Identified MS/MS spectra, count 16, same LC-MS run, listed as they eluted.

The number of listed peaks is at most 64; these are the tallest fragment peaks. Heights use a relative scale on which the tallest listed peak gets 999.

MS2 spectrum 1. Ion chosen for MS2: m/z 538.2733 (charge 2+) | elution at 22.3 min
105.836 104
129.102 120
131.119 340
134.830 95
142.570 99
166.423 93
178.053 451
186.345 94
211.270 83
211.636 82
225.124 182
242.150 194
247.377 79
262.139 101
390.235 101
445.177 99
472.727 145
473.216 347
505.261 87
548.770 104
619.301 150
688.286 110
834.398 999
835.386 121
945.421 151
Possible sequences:
1) IQSQNDKDK [confident]
Explained intensity: 57%
Measured neutral mass: 1074.532 Da
Ion assignments:
* 129.102 = y1-H2O+
* 225.124 = b2-NH3+
* 242.150 = b2+
* 262.139 = y2+
* 390.235 = y3+
* 472.727 = y8-H2O++
* 473.216 = y8-NH3++
* 505.261 = y4+
* 619.301 = y5+
* 834.398 = y7+
* 945.421 = y8-NH3+

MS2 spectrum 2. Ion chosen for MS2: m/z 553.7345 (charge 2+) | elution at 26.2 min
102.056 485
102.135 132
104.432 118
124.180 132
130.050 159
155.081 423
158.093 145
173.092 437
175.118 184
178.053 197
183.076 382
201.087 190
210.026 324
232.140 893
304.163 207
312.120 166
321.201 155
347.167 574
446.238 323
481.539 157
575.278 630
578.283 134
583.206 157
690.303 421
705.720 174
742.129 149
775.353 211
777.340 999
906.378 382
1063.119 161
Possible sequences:
1) EAESDEVDGR [confident]
Explained intensity: 68%
Measured neutral mass: 1105.454 Da
Ion assignments:
* 102.056 = a1+
* 158.093 = y1-NH3+
* 173.092 = a2+
* 175.118 = y1+
* 183.076 = b2-H2O+
* 201.087 = b2+
* 232.140 = y2+
* 312.120 = b3-H2O+
* 347.167 = y3+
* 446.238 = y4+
* 575.278 = y5+
* 690.303 = y6+
* 777.340 = y7+
* 906.378 = y8+

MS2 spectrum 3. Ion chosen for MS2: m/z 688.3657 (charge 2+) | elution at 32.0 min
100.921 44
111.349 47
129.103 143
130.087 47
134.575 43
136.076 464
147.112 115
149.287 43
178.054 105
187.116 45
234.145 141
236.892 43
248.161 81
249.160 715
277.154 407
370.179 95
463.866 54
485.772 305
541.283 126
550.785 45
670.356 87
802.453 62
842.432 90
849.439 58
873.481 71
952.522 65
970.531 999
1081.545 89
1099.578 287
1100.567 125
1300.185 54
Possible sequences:
1) YLEPAVRPSESK [confident]
Explained intensity: 77%
Measured neutral mass: 1374.717 Da
Ion assignments:
* 129.103 = y1-H2O+
* 130.087 = y1-NH3+
* 136.076 = Y immonium
* 147.112 = y1+
* 234.145 = y2+
* 249.160 = a2+
* 277.154 = b2+
* 485.772 = y9++
* 541.283 = y10-H2O++
* 802.453 = y7+
* 873.481 = y8+
* 952.522 = y9-H2O+
* 970.531 = y9+
* 1099.578 = y10+

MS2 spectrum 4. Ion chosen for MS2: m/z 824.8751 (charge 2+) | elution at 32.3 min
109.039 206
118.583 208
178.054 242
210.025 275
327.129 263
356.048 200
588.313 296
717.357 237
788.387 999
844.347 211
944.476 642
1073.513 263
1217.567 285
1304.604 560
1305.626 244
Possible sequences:
1) AGSESGSEGVAEGADVAR [probable]
Explained intensity: 69%
Measured neutral mass: 1647.736 Da
Ion assignments:
* 327.129 = b4-H2O+
* 588.313 = y6+
* 717.357 = y7+
* 788.387 = y8+
* 944.476 = y10+
* 1073.513 = y11+
* 1217.567 = y13+
* 1304.604 = y14+

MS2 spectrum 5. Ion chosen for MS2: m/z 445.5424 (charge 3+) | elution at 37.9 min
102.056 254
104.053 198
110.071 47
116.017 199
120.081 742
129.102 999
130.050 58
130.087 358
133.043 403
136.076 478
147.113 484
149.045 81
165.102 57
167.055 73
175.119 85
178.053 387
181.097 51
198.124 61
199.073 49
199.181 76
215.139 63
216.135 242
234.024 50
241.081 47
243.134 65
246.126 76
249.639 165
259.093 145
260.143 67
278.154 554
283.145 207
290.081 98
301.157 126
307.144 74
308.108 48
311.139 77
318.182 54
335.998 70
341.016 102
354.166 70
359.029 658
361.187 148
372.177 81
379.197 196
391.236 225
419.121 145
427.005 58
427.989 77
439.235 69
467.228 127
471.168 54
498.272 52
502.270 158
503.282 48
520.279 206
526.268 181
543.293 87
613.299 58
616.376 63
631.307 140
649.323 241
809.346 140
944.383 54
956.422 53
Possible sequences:
1) SKYFC(+57.02)EEIMK [confident]
Explained intensity: 72%
Measured neutral mass: 1333.605 Da
Ion assignments:
* 102.056 = E immonium
* 104.053 = M immonium
* 120.081 = F immonium
* 129.102 = y1-H2O+
* 130.087 = y1-NH3+
* 133.043 = C(cam) immonium
* 136.076 = Y immonium
* 147.113 = y1+
* 181.097 = b3-H2O++
* 198.124 = b2-H2O+
* 215.139 = int EI-CO
* 216.135 = b2+
* 241.081 = int EE-H2O
* 243.134 = int EI
* 259.093 = int EE
* 260.143 = y2-H2O+
* 278.154 = y2+
* 283.145 = int YF-CO
* 290.081 = int C(+57.02)E
* 308.108 = int FC(+57.02)
* 311.139 = int YF
* 354.166 = int EEI-H2O
* 361.187 = b3-H2O+
* 372.177 = int EEI
* 379.197 = b3+
* 391.236 = y3+
* 419.121 = int C(+57.02)EE
* 439.235 = int KYF
* 471.168 = int YFC(+57.02)
* 498.272 = a4+
* 502.270 = y4-H2O+
* 520.279 = y4+
* 526.268 = b4+
* 631.307 = y5-H2O+
* 649.323 = y5+
* 809.346 = y6+
* 944.383 = b7+
* 956.422 = y7+

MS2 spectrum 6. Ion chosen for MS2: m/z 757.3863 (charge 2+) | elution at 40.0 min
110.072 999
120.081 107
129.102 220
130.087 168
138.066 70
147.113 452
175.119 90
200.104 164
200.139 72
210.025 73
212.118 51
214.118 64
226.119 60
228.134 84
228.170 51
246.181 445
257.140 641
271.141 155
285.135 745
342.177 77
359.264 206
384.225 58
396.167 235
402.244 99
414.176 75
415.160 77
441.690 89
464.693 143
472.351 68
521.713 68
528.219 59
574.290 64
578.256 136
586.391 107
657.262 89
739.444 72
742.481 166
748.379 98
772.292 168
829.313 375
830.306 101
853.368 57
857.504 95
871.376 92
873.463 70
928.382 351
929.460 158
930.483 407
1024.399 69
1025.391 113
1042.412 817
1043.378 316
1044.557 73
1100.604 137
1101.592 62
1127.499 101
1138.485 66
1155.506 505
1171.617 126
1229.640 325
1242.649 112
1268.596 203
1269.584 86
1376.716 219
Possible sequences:
1) HFENEDGVNIIVK [confident]
Explained intensity: 76%
Measured neutral mass: 1512.758 Da
Ion assignments:
* 110.072 = H immonium
* 120.081 = F immonium
* 129.102 = y1-H2O+
* 130.087 = y1-NH3+
* 147.113 = y1+
* 200.139 = int NI-CO
* 214.118 = int VN
* 228.134 = int NI
* 228.170 = y2-H2O+
* 246.181 = y2+
* 257.140 = a2+
* 285.135 = b2+
* 359.264 = y3+
* 384.225 = int GVNI
* 396.167 = b3-H2O+
* 414.176 = b3+
* 415.160 = b7++
* 464.693 = b8++
* 472.351 = y4+
* 521.713 = b9++
* 528.219 = b4+
* 578.256 = b10++
* 586.391 = y5+
* 657.262 = b5+
* 742.481 = y7+
* 748.379 = parent-H2O++
* 772.292 = b6+
* 829.313 = b7+
* 857.504 = y8+
* 928.382 = b8+
* 1024.399 = b9-H2O+
* 1025.391 = b9-NH3+
* 1042.412 = b9+
* 1100.604 = y10+
* 1138.485 = b10-NH3+
* 1155.506 = b10+
* 1229.640 = y11+
* 1268.596 = b11+
* 1376.716 = y12+
Probably co-isolated: AGAAAQLGGQLGDVQR, charge 2, m/z 756.40; its peaks: y1+ 175.119, b3+ 200.104, b4+ 271.141, b5+ 342.177, y3+ 402.244, y5+ 574.290

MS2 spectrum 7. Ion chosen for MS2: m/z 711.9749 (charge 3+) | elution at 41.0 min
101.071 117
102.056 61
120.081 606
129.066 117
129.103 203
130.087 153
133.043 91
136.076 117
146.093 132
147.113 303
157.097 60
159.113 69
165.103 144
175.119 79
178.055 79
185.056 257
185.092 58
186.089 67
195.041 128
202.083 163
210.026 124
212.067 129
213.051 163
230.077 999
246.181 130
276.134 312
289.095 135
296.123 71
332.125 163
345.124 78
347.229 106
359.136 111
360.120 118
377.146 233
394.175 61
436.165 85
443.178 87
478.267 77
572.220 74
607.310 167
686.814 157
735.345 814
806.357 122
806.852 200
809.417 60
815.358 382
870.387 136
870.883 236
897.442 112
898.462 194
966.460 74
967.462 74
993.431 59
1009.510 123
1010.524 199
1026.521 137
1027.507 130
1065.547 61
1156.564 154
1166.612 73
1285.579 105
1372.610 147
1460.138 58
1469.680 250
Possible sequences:
1) DNFQC(+57.02)PSEEEYKEMTVK [confident]
Explained intensity: 77%
Measured neutral mass: 2132.903 Da
Ion assignments:
* 101.071 = Q immonium
* 102.056 = E immonium
* 120.081 = F immonium
* 129.103 = y1-H2O+
* 130.087 = y1-NH3+
* 133.043 = C(cam) immonium
* 136.076 = Y immonium
* 147.113 = y1+
* 157.097 = int PS-CO
* 185.092 = int PS
* 202.083 = a2+
* 212.067 = b2-H2O+
* 213.051 = b2-NH3+
* 230.077 = b2+
* 246.181 = y2+
* 276.134 = int FQ
* 289.095 = int QC(+57.02)
* 345.124 = int C(+57.02)PS
* 347.229 = y3+
* 359.136 = b3-H2O+
* 360.120 = b3-NH3+
* 377.146 = b3+
* 436.165 = int FQC(+57.02)
* 443.178 = int PSEE
* 478.267 = y4+
* 572.220 = int PSEEE
* 607.310 = y5+
* 686.814 = y11++
* 735.345 = y12++
* 806.357 = y13-H2O++
* 806.852 = y13-NH3++
* 815.358 = y13++
* 870.387 = y14-H2O++
* 870.883 = y14-NH3++
* 898.462 = y7+
* 1009.510 = y8-H2O+
* 1027.507 = y8+
* 1156.564 = y9+
* 1285.579 = y10+
* 1372.610 = y11+
* 1469.680 = y12+

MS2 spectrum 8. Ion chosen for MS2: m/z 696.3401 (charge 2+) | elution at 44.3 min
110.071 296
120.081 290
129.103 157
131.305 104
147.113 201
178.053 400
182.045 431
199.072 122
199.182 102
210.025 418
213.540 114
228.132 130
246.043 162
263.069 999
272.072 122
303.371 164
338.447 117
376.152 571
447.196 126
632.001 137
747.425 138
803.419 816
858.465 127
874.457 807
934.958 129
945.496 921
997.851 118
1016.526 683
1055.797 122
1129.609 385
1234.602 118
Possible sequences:
1) DM(+15.99)LAAAGLQC(+57.02)VAR [probable]
Explained intensity: 57%
Measured neutral mass: 1390.666 Da
Ion assignments:
* 199.072 = b2-CH4SO+
* 263.069 = b2+
* 376.152 = b3+
* 447.196 = b4+
* 803.419 = y7+
* 874.457 = y8+
* 945.496 = y9+
* 1016.526 = y10+
* 1129.609 = y11+

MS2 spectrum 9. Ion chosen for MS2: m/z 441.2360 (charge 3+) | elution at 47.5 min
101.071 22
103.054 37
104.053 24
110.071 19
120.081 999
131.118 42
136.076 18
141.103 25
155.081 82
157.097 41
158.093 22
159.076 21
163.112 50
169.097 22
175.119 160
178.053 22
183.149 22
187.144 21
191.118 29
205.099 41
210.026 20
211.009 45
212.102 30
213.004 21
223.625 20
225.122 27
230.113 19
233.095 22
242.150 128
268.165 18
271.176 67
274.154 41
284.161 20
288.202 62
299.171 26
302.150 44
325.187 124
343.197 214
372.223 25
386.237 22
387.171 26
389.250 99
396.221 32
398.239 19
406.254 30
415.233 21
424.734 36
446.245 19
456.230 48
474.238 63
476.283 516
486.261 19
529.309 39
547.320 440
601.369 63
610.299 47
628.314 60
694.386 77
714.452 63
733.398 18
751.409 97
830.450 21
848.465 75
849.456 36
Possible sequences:
1) IQTMPGFASTLR [confident]
Explained intensity: 82%
Measured neutral mass: 1320.686 Da
Ion assignments:
* 101.071 = Q immonium
* 104.053 = M immonium
* 120.081 = F immonium
* 155.081 = int PG
* 158.093 = y1-NH3+
* 159.076 = int AS
* 175.119 = y1+
* 205.099 = int TM-CO
* 212.102 = int QT-H2O
* 225.122 = b2-NH3+
* 230.113 = int QT
* 233.095 = int TM
* 242.150 = b2+
* 271.176 = y2-NH3+
* 288.202 = y2+
* 302.150 = int PGF
* 325.187 = b3-H2O+
* 343.197 = b3+
* 372.223 = y3-NH3+
* 387.171 = int TMPG
* 389.250 = y3+
* 424.734 = y8++
* 446.245 = a4+
* 456.230 = b4-H2O+
* 474.238 = b4+
* 476.283 = y4+
* 529.309 = y5-H2O+
* 547.320 = y5+
* 610.299 = b6-H2O+
* 628.314 = b6+
* 694.386 = y6+
* 733.398 = y7-H2O+
* 751.409 = y7+
* 830.450 = y8-H2O+
* 848.465 = y8+

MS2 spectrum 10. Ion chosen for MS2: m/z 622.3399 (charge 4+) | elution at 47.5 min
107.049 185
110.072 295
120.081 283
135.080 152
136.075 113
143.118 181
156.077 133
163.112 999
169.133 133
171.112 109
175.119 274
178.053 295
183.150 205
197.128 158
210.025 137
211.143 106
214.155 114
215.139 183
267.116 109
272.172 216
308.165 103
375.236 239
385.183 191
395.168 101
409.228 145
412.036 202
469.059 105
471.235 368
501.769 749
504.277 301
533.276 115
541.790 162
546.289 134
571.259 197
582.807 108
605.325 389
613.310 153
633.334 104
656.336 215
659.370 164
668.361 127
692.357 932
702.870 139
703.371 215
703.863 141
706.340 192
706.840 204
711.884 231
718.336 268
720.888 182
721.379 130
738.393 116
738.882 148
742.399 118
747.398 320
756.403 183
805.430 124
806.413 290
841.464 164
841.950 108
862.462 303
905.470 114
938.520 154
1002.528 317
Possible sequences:
1) QEHVLQPLHVTASALGLSTETVR [confident]
Explained intensity: 34%
Measured neutral mass: 2485.330 Da
Ion assignments:
* 110.072 = H immonium
* 175.119 = y1+
* 375.236 = y3+
* 395.168 = b3+
* 504.277 = y4+
* 533.276 = b9-NH3++
* 541.790 = b9++
* 582.807 = b10-NH3++
* 605.325 = y5+
* 633.334 = b11-NH3++
* 668.361 = b12-H2O++
* 692.357 = y6+
* 711.884 = b13-H2O++
* 720.888 = b13++
* 738.393 = b21+++
* 747.398 = b14-H2O++
* 756.403 = b14++
* 841.464 = b16++
* 862.462 = y8+

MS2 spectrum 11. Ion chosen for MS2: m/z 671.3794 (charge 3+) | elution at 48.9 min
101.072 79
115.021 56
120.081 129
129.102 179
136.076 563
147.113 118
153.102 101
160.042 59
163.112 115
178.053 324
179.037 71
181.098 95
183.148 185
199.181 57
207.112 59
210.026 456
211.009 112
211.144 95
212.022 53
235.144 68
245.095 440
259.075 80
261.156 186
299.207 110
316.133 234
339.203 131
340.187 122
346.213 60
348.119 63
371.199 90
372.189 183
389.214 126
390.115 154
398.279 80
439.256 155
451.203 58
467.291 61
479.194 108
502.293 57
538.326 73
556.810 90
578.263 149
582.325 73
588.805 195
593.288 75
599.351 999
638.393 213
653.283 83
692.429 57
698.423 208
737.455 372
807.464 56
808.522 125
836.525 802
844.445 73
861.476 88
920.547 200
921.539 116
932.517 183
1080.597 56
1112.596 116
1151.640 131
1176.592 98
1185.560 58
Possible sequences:
1) KGIPIEVVPM(+15.99)AYVPIQNK [confident]
Explained intensity: 69%
Measured neutral mass: 2011.116 Da
Ion assignments:
* 101.072 = Q immonium
* 129.102 = y1-H2O+
* 136.076 = Y immonium
* 147.113 = y1+
* 183.148 = int IP-CO
* 211.144 = int IP
* 245.095 = int PM(+15.99)
* 261.156 = y2+
* 299.207 = b3+
* 316.133 = int PM(+15.99)A
* 339.203 = int PIQ
* 340.187 = int PIE
* 372.189 = y3-NH3+
* 389.214 = y3+
* 439.256 = int PIEV
* 467.291 = b9++
* 479.194 = int PM(+15.99)AY
* 502.293 = y4+
* 538.326 = int PIEVV
* 556.810 = y10-CH4SO++
* 578.263 = int PM(+15.99)AYV
* 582.325 = y5-NH3+
* 588.805 = y10++
* 599.351 = y5+
* 638.393 = b6+
* 698.423 = y6+
* 737.455 = b7+
* 808.522 = a8+
* 836.525 = b8+
* 844.445 = y7-NH3+
* 861.476 = y7+
* 932.517 = y8+
* 1080.597 = b10+
* 1151.640 = b11+
* 1176.592 = y10+

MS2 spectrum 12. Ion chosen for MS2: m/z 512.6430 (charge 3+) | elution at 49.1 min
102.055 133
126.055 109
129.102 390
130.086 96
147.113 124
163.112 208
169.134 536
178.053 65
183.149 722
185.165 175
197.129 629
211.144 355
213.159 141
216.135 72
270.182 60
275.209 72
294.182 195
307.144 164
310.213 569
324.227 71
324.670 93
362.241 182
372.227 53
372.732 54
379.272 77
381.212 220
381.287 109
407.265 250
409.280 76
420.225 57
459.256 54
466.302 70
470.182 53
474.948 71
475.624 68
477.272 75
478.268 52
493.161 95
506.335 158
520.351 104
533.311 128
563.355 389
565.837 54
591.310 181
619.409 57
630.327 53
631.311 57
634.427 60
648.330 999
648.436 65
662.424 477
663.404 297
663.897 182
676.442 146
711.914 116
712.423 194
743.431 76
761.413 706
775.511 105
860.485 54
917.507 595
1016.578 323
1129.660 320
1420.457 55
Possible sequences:
1) LPPVLVGVLGNDSKK [confident]
Explained intensity: 79%
Measured neutral mass: 1534.907 Da
Ion assignments:
* 129.102 = y1-H2O+
* 130.086 = y1-NH3+
* 147.113 = y1+
* 169.134 = int PV-CO
* 183.149 = a2+
* 185.165 = int VL-CO
* 197.129 = int PV
* 211.144 = b2+
* 213.159 = int VL
* 216.135 = int SK
* 270.182 = int LVG
* 275.209 = y2+
* 294.182 = int PPV
* 310.213 = int PVL
* 324.670 = y6++
* 362.241 = y3+
* 379.272 = a4+
* 381.212 = y7++
* 407.265 = b4+
* 409.280 = int PVLV
* 459.256 = y9++
* 466.302 = int PVLVG
* 474.948 = y14+++
* 477.272 = y4+
* 506.335 = int PPVLV
* 520.351 = b5+
* 563.355 = int PPVLVG
* 591.310 = y5+
* 630.327 = y6-H2O+
* 631.311 = y6-NH3+
* 648.330 = y6+
* 663.404 = y13++
* 676.442 = b7+
* 711.914 = y14++
* 761.413 = y7+
* 775.511 = b8+
* 860.485 = y8+
* 917.507 = y9+
* 1016.578 = y10+
* 1129.660 = y11+

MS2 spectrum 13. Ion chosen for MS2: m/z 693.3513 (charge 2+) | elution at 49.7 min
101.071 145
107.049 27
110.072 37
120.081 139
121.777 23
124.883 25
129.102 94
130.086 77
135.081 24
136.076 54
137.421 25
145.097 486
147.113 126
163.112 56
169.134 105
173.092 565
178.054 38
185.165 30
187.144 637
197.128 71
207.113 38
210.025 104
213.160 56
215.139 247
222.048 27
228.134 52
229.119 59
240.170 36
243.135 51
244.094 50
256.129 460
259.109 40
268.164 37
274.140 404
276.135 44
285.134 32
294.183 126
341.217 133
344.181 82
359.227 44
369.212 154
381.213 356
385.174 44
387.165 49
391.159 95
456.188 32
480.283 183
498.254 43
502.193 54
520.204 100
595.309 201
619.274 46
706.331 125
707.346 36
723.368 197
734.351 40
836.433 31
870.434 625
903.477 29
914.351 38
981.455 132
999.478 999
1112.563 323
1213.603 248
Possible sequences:
1) TATIEFQDVSFK [confident]
Explained intensity: 81%
Measured neutral mass: 1384.688 Da
Ion assignments:
* 101.071 = Q immonium
* 120.081 = F immonium
* 129.102 = y1-H2O+
* 130.086 = y1-NH3+
* 145.097 = a2+
* 147.113 = y1+
* 173.092 = b2+
* 187.144 = int TI-CO
* 197.128 = int TI-H2O
* 215.139 = int TI
* 243.135 = int IE
* 244.094 = int QD
* 256.129 = b3-H2O+
* 274.140 = b3+
* 276.135 = int FQ
* 294.183 = y2+
* 344.181 = int TIE
* 369.212 = b4-H2O+
* 381.213 = y3+
* 391.159 = int FQD
* 480.283 = y4+
* 498.254 = b5-H2O+
* 520.204 = int EFQD
* 595.309 = y5+
* 723.368 = y6+
* 870.434 = y7+
* 999.478 = y8+
* 1112.563 = y9+
* 1213.603 = y10+

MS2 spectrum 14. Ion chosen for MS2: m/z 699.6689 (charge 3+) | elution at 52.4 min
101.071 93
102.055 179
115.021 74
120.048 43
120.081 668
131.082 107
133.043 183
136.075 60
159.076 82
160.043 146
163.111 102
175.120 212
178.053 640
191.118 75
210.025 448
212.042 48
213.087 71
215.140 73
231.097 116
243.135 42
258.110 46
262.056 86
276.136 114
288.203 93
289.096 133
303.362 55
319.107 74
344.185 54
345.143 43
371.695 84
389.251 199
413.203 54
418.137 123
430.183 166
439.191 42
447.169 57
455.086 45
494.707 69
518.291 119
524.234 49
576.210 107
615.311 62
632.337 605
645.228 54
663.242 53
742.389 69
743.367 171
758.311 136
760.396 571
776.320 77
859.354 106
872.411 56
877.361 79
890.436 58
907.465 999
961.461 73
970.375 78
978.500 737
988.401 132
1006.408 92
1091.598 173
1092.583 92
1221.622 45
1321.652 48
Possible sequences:
1) SAC(+57.02)QESLTELAFQNETLR [confident]
Explained intensity: 74%
Measured neutral mass: 2095.985 Da
Ion assignments:
* 101.071 = Q immonium
* 102.055 = E immonium
* 120.081 = F immonium
* 131.082 = a2+
* 133.043 = C(cam) immonium
* 159.076 = b2+
* 175.120 = y1+
* 213.087 = int TE-H2O
* 215.140 = int LT
* 231.097 = int TE
* 243.135 = int EL
* 258.110 = int QE
* 276.136 = int FQ
* 288.203 = y2+
* 289.096 = int C(+57.02)Q
* 319.107 = b3+
* 344.185 = int LTE
* 345.143 = int QES
* 371.695 = y6-H2O++
* 389.251 = y3+
* 418.137 = int C(+57.02)QE
* 447.169 = b4+
* 518.291 = y4+
* 576.210 = b5+
* 615.311 = y5-NH3+
* 632.337 = y5+
* 645.228 = b6-H2O+
* 663.242 = b6+
* 742.389 = y6-H2O+
* 743.367 = y6-NH3+
* 758.311 = b7-H2O+
* 760.396 = y6+
* 776.320 = b7+
* 859.354 = b8-H2O+
* 877.361 = b8+
* 890.436 = y7-NH3+
* 907.465 = y7+
* 961.461 = y8-NH3+
* 978.500 = y8+
* 988.401 = b9-H2O+
* 1006.408 = b9+
* 1091.598 = y9+

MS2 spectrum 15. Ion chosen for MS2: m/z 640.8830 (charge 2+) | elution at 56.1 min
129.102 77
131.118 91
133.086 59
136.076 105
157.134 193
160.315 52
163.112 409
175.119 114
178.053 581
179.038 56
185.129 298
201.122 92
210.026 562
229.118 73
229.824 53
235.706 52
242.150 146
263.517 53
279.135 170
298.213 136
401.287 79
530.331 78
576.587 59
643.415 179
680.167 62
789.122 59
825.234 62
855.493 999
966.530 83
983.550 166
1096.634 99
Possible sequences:
1) ALLQPDIELLR [confident]
Explained intensity: 52%
Measured neutral mass: 1279.751 Da
Ion assignments:
* 157.134 = a2+
* 175.119 = y1+
* 185.129 = b2+
* 201.122 = int DI-CO
* 229.118 = int DI
* 242.150 = int LQ
* 298.213 = b3+
* 401.287 = y3+
* 530.331 = y4+
* 643.415 = y5+
* 855.493 = y7+
* 966.530 = y8-NH3+
* 983.550 = y8+
* 1096.634 = y9+

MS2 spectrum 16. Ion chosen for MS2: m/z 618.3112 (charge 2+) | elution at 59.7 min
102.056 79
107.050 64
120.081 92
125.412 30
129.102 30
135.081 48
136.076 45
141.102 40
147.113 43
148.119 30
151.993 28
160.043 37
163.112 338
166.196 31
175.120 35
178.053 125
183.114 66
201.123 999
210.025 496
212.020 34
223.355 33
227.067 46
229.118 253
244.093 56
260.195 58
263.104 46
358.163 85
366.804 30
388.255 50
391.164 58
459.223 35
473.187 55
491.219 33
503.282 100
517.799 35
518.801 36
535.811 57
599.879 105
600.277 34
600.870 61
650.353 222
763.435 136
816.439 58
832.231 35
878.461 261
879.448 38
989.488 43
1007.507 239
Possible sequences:
1) DLEDLFDQLK [confident]
Explained intensity: 58%
Measured neutral mass: 1234.608 Da
Ion assignments:
* 102.056 = E immonium
* 120.081 = F immonium
* 129.102 = y1-H2O+
* 147.113 = y1+
* 201.123 = a2+
* 229.118 = b2+
* 244.093 = int DQ
* 260.195 = y2+
* 263.104 = int FD
* 358.163 = b3+
* 388.255 = y3+
* 391.164 = int FDQ
* 473.187 = b4+
* 503.282 = y4+
* 650.353 = y5+
* 763.435 = y6+
* 878.461 = y7+
* 989.488 = y8-H2O+
* 1007.507 = y8+

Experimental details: Proteolysis: trypsin. Tandem mass spectra were obtained on Q Exactive by means of HCD fragmentation.